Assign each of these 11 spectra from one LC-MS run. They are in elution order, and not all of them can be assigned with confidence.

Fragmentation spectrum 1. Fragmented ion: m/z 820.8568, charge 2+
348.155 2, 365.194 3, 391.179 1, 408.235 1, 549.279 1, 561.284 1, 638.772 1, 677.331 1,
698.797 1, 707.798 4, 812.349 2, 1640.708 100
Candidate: LNHPSQGSDDAQDEK
Confidence in the match: 90%
Runners-up: none in contention
Fragment annotation:
365.194 b3
391.179 y3
549.279 b5
638.772 y12++
677.331 b6
698.797 y13-NH3++
812.349 p-NH3++
1640.708 p

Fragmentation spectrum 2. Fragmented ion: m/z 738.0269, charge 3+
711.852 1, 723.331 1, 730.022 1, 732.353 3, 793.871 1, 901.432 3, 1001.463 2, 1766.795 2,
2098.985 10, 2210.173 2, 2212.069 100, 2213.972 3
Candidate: LPSNTISSENHLEEGSALADK
Confidence in the match: 90%
Runners-up: none in contention
Fragment annotation:
711.852 b13++
732.353 p-NH3+++
793.871 y15++
901.432 y9-H2O
1001.463 y19++
1766.795 b17
2098.985 y20
2212.069 p

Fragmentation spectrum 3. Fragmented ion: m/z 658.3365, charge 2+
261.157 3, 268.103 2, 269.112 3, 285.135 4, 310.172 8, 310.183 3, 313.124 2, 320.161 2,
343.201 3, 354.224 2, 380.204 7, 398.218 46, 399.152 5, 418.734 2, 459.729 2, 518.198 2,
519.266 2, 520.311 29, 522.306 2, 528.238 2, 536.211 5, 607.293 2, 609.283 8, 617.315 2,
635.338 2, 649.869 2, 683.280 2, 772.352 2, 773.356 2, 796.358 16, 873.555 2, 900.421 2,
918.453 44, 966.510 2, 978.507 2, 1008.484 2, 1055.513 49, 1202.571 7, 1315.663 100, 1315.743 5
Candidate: IFHPADDPLYK
Confidence in the match: 99%
Runners-up: none in contention
Fragment annotation:
261.157 b2
285.135 internal-FH
310.172 y2
380.204 b3-H2O
398.218 b3
399.152 internal-PADD
459.729 y8++
520.311 y4
609.283 internal-PADDPL
635.338 y5
796.358 b7
918.453 y8
1055.513 y9
1202.571 y10
1315.663 p

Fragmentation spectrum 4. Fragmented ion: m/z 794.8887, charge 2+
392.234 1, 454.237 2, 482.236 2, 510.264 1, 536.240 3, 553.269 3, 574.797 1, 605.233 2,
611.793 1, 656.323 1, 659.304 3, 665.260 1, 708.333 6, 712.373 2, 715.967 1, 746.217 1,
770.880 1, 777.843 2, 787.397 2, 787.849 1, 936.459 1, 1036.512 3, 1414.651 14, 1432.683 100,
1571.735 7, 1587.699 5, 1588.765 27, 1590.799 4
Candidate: GVPNNATSC(+57.02)TALLDR
Confidence in the match: 90%
Runners-up: none in contention
Fragment annotation:
454.237 a5
482.236 b5
536.240 b6-NH3
553.269 b6
659.304 y12-H2O++
708.333 y13-NH3++
1036.512 y9
1414.651 b14
1432.683 y13
1588.765 p

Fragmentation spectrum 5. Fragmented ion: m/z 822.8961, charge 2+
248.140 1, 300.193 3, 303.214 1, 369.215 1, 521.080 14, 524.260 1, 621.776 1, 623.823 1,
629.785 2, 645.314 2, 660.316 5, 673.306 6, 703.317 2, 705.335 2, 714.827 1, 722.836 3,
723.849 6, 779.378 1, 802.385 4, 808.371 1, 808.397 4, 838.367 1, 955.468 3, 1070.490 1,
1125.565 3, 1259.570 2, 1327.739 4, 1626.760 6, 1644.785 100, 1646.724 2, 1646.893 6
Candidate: SLVSSTDFFQDDRK
Confidence in the match: 90%
Runners-up: none in contention
Fragment annotation:
300.193 b3
303.214 y2
369.215 b4-H2O
629.785 y10++
673.306 y11++
722.836 y12++
779.378 y13++
808.397 y6
955.468 y7
1070.490 y8
1644.785 p

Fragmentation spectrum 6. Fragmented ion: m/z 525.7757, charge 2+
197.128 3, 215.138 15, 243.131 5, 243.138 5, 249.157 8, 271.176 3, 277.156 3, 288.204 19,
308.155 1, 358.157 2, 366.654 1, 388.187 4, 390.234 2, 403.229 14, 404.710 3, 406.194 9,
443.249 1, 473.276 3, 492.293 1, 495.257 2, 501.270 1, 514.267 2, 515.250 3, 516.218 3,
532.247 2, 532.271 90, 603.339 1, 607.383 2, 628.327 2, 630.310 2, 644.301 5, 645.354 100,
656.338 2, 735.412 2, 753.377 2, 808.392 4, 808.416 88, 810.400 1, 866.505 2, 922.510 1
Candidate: ELYIEDLR
Confidence in the match: 99%
Runners-up: none in contention
Fragment annotation:
215.138 a2
243.131 b2
249.157 internal-LY-CO
271.176 y2-NH3
277.156 internal-LY
288.204 y2
358.157 internal-IED
388.187 b3-H2O
390.234 internal-LYI
403.229 y3
404.710 y6++
406.194 b3
501.270 b4-H2O
514.267 y4-H2O
515.250 y4-NH3
532.271 y4
628.327 y5-NH3
630.310 b5-H2O
645.354 y5
808.416 y6

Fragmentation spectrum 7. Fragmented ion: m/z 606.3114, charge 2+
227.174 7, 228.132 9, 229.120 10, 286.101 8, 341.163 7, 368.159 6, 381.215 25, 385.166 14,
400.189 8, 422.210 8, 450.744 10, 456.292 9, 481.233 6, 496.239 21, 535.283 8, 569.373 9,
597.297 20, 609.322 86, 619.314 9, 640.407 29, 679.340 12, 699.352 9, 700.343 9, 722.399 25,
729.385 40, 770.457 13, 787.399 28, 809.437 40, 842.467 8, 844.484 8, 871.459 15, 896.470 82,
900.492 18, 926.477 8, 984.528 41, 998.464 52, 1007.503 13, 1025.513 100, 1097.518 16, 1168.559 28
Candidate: GDLQVFVYDR
Confidence in the match: 60%
Runners-up: none in contention
Fragment annotation:
496.239 b5-NH3
597.297 p-H2O++
699.352 y5
926.477 y7

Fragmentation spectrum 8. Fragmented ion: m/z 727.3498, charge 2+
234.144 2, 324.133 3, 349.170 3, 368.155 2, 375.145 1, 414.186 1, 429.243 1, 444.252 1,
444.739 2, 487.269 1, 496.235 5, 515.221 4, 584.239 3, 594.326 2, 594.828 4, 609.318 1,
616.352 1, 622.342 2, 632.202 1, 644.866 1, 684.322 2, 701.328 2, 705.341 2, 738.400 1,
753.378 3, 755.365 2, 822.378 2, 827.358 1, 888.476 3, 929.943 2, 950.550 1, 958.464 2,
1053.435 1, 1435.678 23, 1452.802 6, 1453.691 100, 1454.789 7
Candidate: HTEFSVGSLFDSK
Confidence in the match: 90%
Runners-up: none in contention
Fragment annotation:
234.144 y2
349.170 y3
368.155 b3
414.186 b8-H2O++
496.235 y4
515.221 b4
584.239 b5-H2O
609.318 y5
701.328 b6
753.378 y7
827.358 b8-H2O
958.464 b9
1453.691 p

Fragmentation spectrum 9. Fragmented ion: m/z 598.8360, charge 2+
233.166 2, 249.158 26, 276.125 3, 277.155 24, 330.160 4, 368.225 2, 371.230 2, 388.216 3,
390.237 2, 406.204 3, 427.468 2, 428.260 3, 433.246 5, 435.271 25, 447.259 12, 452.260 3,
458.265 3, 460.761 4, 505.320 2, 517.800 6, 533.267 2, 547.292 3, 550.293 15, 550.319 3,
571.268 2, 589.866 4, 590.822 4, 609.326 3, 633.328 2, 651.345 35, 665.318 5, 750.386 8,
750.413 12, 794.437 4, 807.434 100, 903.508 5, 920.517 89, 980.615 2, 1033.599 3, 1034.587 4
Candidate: YLLGVTDLFR
Confidence in the match: 99%
Runners-up: none in contention
Fragment annotation:
249.158 a2
277.155 b2
371.230 internal-LGVT
390.237 b3
435.271 y3
447.259 b4
460.761 y8++
533.267 y4-NH3
550.293 y4
633.328 y5-H2O
651.345 y5
750.413 y6
807.434 y7
920.517 y8
1033.599 y9

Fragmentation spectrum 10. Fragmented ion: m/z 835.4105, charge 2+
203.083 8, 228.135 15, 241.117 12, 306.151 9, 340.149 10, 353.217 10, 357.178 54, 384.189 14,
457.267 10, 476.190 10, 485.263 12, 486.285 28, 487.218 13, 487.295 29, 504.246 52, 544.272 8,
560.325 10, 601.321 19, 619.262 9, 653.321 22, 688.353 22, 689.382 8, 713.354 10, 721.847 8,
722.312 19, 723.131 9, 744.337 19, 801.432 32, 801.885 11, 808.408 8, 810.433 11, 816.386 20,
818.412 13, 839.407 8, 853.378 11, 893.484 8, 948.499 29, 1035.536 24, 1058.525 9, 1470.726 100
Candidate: NIEFMSFLSDPIEK
Confidence in the match: 99%
Runners-up: none in contention
Fragment annotation:
228.135 b2
340.149 b3-NH3
357.178 b3
486.285 y4
487.218 b4-NH3
504.246 b4
601.321 y5
688.353 y6
721.847 y12++
722.312 b6
801.432 y7
948.499 y8
1035.536 y9

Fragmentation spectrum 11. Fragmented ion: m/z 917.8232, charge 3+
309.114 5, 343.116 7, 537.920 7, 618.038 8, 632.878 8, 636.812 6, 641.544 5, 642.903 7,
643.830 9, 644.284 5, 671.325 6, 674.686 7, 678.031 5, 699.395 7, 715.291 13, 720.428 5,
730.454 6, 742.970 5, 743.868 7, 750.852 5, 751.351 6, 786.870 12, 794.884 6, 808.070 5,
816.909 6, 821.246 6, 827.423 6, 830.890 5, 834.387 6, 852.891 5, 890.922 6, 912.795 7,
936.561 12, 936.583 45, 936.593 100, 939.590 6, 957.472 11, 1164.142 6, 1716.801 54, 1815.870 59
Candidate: GAAIDESTLESHLYTAGVPPLDLLIR
Confidence in the match: 60%
Runners-up: none in contention
Fragment annotation:
632.878 y12++
644.284 b7
794.884 b15++
936.583 y8
1716.801 b17
1815.870 b18

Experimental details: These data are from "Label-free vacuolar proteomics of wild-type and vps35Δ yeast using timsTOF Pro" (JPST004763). organism=Saccharomyces cerevisiae. Sample details: strain: BY4741; material: isolated vacuoles; genotype: vps35 deletion; time: stationary phase. Protein cleavage by trypsin. Data were collected on timsTOF Pro.